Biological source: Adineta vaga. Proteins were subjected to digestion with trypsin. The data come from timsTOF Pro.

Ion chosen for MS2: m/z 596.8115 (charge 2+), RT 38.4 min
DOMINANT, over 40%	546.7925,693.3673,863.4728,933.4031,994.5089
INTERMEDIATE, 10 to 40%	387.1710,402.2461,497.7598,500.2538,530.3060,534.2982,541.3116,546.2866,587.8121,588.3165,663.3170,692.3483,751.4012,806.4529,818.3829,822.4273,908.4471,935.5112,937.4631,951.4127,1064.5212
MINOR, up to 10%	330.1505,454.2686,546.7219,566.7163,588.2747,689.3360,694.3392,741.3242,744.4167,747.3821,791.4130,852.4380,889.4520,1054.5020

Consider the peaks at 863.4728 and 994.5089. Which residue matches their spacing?
The distance between the peaks is 131.0361, which fits the residue mass of methionine (M), 131.0405.

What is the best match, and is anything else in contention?
TPMGIYQGGIR, confident

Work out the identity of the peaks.
b3 330.1505 | b4 387.1710 | y4 402.2461 | y9²⁺ 497.7598 | b5 500.2538 | y5 530.3060 | y10²⁺ 546.2866 | y10²⁺ isotope 546.7925 | b6 663.3170 | y6 693.3673 | y7 806.4529 | y8 863.4728 | y9 994.5089

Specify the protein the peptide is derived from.
SWIM-type domain-containing protein (XAT740_LOCUS42255, A0A815VZM4, Adineta ricciae), residues 86 to 96 (shared; other genes: 9).